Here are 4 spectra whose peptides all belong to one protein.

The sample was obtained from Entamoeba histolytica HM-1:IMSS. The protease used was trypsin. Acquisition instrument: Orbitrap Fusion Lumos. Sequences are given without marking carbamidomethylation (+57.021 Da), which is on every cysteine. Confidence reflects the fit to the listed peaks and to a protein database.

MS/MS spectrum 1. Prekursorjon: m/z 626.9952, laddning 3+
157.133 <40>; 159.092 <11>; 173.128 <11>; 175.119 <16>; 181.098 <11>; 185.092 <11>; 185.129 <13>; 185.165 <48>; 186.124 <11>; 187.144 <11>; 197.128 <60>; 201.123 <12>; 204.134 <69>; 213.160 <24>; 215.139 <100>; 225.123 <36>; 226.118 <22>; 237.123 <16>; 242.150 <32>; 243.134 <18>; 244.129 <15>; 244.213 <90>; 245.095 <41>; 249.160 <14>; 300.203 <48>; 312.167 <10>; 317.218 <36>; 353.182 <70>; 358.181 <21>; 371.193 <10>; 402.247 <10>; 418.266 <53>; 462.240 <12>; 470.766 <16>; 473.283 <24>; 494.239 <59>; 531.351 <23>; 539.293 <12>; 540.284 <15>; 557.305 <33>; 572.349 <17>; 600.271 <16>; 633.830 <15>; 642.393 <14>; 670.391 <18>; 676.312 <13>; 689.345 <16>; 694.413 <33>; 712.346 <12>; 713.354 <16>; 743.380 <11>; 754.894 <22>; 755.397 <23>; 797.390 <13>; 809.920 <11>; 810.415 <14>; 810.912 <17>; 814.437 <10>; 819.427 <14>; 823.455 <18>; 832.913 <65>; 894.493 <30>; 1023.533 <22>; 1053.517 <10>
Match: ELQLEDKEAEYITLGK
Conf.: very strong
Not ruled out: none
What each peak is: 204.134 is y2; 317.218 is y3; 418.266 is y4; 531.351 is y5; 694.413 is y6; 823.455 is y7; 894.493 is y8; 1023.533 is y9; 633.830 is y11 2+; 754.894 is y13 2+; 243.134 is b2; 371.193 is b3; 186.124 is y2-H2O; 201.123 is y4-NH3 2+; 689.345 is y12-H2O 2+; 809.920 is y14-H2O 2+; 810.415 is y14-NH3 2+; 225.123 is b2-H2O; 353.182 is b3-H2O; 215.139 is a2; 755.397 is y13 2+ 13C; 810.912 is y14-NH3 2+ 13C

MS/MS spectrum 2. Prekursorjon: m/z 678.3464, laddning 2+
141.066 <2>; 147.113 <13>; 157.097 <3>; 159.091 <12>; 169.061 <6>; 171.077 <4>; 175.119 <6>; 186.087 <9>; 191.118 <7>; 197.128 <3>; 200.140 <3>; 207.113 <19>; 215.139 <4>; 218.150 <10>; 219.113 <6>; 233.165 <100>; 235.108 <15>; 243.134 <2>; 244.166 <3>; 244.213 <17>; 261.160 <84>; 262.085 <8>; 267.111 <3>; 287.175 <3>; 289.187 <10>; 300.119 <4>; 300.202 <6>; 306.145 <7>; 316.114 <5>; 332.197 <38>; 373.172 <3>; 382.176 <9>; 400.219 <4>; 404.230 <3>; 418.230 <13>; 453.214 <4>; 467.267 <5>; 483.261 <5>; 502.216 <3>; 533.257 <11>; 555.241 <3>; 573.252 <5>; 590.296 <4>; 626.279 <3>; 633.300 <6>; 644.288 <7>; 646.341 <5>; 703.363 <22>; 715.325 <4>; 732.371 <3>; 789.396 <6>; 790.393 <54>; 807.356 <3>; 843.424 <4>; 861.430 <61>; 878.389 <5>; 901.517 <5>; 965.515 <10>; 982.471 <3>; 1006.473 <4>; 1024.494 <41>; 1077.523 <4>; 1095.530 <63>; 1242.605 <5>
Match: LFAYASGLDEAAK
Conf.: very strong
Not ruled out: none
What each peak is: 147.113 is y1; 218.150 is y2; 289.187 is y3; 418.230 is y4; 533.257 is y5; 646.341 is y6; 703.363 is y7; 790.393 is y8; 861.430 is y9; 1024.494 is y10; 1095.530 is y11; 1242.605 is y12; 261.160 is b2; 332.197 is b3; 200.140 is y2-H2O; 400.219 is y4-H2O; 843.424 is y9-H2O; 1077.523 is y11-H2O; 233.165 is a2; 191.118 is int FA-CO; 207.113 is int AY-CO; 219.113 is int FA; 235.108 is int AY; 306.145 is int AYA; 316.114 is int DEA; 373.172 is int SGLD; 382.176 is int FAY; 453.214 is int FAYA

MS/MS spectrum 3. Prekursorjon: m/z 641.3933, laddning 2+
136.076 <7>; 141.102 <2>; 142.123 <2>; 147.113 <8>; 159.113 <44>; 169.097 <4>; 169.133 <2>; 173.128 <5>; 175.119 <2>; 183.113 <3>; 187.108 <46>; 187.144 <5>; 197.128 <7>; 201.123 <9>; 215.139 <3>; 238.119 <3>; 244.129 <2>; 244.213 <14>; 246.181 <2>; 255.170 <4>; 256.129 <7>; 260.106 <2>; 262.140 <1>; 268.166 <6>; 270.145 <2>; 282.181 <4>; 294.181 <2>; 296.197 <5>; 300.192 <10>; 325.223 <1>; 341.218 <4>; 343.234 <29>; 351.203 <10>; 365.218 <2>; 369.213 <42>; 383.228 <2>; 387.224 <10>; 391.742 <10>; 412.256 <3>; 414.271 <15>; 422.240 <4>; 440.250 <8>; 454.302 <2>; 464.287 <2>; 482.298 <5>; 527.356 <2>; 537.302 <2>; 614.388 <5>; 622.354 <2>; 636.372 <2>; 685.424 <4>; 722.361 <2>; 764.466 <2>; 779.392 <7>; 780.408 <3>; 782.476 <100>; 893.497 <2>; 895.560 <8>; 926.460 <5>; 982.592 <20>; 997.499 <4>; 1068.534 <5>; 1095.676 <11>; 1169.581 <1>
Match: SVLSIPASIAPVK
Conf.: very strong
Not ruled out: none
What each peak is: 147.113 is y1; 246.181 is y2; 343.234 is y3; 414.271 is y4; 527.356 is y5; 614.388 is y6; 685.424 is y7; 782.476 is y8; 391.742 is y8 2+; 895.560 is y9; 982.592 is y10; 1095.676 is y11; 187.108 is b2; 300.192 is b3; 387.224 is b4; 325.223 is y3-H2O; 764.466 is y8-H2O; 383.228 is y8-NH3 2+; 169.097 is b2-H2O; 282.181 is b3-H2O; 369.213 is b4-H2O; 482.298 is b5-H2O; 159.113 is a2; 169.133 is int PV-CO; 173.128 is int LS-CO; 183.113 is int LS-H2O; 197.128 is int PV; 201.123 is int LS; 238.119 is int PAS-H2O; 256.129 is int PAS; 268.166 is int APV; 440.250 is int PASIA; 537.302 is int PASIAP
Likely interfering peptide: LTAAFGGLEEFK (2+, m/z 641.84): 215.139 is b2; 294.181 is y2; 779.392 is y7; 926.460 is y8; 997.499 is y9; 1068.534 is y10; 1169.581 is y11

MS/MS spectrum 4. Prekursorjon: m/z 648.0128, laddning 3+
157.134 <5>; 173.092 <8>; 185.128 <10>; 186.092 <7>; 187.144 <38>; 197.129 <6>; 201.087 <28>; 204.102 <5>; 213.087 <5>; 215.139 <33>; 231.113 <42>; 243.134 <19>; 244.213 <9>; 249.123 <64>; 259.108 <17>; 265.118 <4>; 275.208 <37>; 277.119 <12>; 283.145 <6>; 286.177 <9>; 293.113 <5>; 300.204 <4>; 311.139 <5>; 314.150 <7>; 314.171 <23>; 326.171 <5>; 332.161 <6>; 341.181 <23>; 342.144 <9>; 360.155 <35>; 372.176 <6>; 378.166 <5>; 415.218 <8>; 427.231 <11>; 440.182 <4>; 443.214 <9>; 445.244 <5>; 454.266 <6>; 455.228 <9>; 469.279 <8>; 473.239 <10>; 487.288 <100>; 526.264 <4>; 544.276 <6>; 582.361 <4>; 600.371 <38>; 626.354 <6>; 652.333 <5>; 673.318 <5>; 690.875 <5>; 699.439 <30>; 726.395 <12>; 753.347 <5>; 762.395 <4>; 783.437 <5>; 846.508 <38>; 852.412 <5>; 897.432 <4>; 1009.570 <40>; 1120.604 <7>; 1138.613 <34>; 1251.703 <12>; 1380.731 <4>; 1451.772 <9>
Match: EFTLAEIEYFVLPDKK
Conf.: very strong
Not ruled out: none
What each peak is: 275.208 is y2; 487.288 is y4; 600.371 is y5; 699.439 is y6; 846.508 is y7; 1009.570 is y8; 1138.613 is y9; 1251.703 is y10; 626.354 is y10 2+; 1380.731 is y11; 690.875 is y11 2+; 1451.772 is y12; 726.395 is y12 2+; 277.119 is b2; 378.166 is b3; 469.279 is y4-H2O; 582.361 is y5-H2O; 1120.604 is y9-H2O; 259.108 is b2-H2O; 360.155 is b3-H2O; 473.239 is b4-H2O; 544.276 is b5-H2O; 673.318 is b6-H2O; 249.123 is a2; 157.134 is int LA-CO; 173.092 is int AE-CO; 185.128 is int LA; 187.144 is int TL-CO; 197.129 is int TL-H2O; 201.087 is int AE; 213.087 is int PD; 215.139 is int TL; 243.134 is int EI; 265.118 is int EY-CO; 283.145 is int YF-CO; 286.177 is int TLA; 293.113 is int EY; 311.139 is int YF; 314.171 is int LAE; 326.171 is int LPD; 341.181 is int PDK; 372.176 is int EIE; 415.218 is int TLAE; 440.182 is int EYF; 443.214 is int AEIE; 454.266 is int LPDK

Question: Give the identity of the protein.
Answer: glycine--tRNA ligase (EHI_073460, C4LXL0).

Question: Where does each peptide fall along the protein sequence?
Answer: EFTLAEIEYFVLPDKK (241-256), ELQLEDKEAEYITLGK (275-290), LFAYASGLDEAAK (411-423), SVLSIPASIAPVK (499-511).

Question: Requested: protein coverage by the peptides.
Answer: covered=58; length=627 residues; coverage=9%